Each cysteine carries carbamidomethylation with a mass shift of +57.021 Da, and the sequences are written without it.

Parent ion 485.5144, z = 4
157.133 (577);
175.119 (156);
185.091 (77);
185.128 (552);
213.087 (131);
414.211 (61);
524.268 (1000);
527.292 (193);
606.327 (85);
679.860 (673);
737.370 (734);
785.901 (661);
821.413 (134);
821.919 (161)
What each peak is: {"157.133": "a2", "175.119": "y1", "185.091": "int(PD-CO)", "185.128": "b2", "213.087": "int(PD)", "524.268": "y13+++", "606.327": "y10++", "679.860": "y11++", "737.370": "y12++", "785.901": "y13++", "821.413": "y14++", "821.919": "y14++ isotope"}
Candidates, best first:
* LALAPDFSDRVISHLER (90%)
Modifications: none; Calculated mass: 1938.0323 Da; Error: -2.0 ppm; Order not fixed by the main ion series: L1-A2, S8-E16

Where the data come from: Derived from Pseudomonas putida KT2440. Conditions of this sample: strain: PaW85 (KT2440 isogenic); material: whole cells; genotype: wild type; medium: M9 glucose + casamino acids; time: mid-log phase. Proteins were subjected to digestion with trypsin. Analysis was carried out on LTQ Orbitrap XL.